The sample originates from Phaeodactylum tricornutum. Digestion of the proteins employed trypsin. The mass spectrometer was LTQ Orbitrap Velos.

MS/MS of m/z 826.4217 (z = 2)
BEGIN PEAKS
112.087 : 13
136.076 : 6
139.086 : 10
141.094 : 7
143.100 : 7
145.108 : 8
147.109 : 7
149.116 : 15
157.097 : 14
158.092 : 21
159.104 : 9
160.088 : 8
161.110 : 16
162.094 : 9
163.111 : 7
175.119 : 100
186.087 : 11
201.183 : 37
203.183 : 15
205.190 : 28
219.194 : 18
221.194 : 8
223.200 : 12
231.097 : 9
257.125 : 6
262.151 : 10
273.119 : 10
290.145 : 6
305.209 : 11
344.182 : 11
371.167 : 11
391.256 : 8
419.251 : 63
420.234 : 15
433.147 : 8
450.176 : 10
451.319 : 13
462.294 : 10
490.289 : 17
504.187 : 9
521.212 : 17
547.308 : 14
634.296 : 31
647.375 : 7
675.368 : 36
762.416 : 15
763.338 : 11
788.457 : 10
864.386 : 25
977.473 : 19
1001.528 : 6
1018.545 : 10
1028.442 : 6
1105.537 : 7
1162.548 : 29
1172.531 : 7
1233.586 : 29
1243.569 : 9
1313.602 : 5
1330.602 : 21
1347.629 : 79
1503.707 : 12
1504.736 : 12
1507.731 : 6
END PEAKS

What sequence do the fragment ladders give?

For precursor m/z 826.4217 and charge 2+: neutral mass 1650.829 Da.

y ladder from the C-terminus, baseline water + proton = 19.018:
y1 175.119: +156.101 = R
y2 290.145: +115.026 = D
y ion 450.176: +160.031 = perhaps C(+57.02)
y ion 521.212: +71.036 = A
y ion 634.296: +113.084 = L/I
y ion 763.338: +129.042 = E
y ion 864.386: +101.048 = T
y ion 977.473: +113.087 = L/I
y ion 1105.537: +128.064 = Q
y ion 1162.548: +57.011 = G
y ion 1233.586: +71.038 = A
Going from the last y ion to the whole peptide (MH+): 418.25 = N with the terminal +304.21

With a proton (1.007) as the starting point, the b ladder from the N-terminus reads:
b1 419.251: +418.244 = N with the terminal +304.21
b2 490.289: +71.038 = A
b3 547.308: +57.019 = G
b4 675.368: +128.060 = Q
b5 788.457: +113.089 = L/I
b7 1018.545: +230.088 = a gap consistent with E + T

From these steps alone: [iTRAQ8plex]-NAGQLTELA(160.031 Da)DR. L = Leu or Ile.

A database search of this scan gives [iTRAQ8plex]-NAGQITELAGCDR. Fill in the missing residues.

GC accounts for the 160.031 gap (calc. 160.031).
Calculated mass 1650.830 Da; observed 1650.829 Da.

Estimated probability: 0.99
Annotated peaks: y1 (175.119), b1 (419.251), b4 (675.368), y6 (634.296), y11 (1162.548), y12 (1233.586), y8 (864.386), y1-NH3 (158.092), y9 (977.473), b2 (490.289), y5 (521.212), b3 (547.308), immonium R-NH3 (112.087), int. ITE (344.182), int. GQ (186.087), y7 (763.338), cleaved tag (305.209), y4 (450.176), b7 (1018.545), a2 (462.294), b5 (788.457), y2-NH3 (273.119), y5-NH3 (504.187), int. TE (231.097), y4-NH3 (433.147), a1 (391.256), a4 (647.375), y10 (1105.537), b7-NH3 (1001.528), y2 (290.145), int. AGQ (257.125)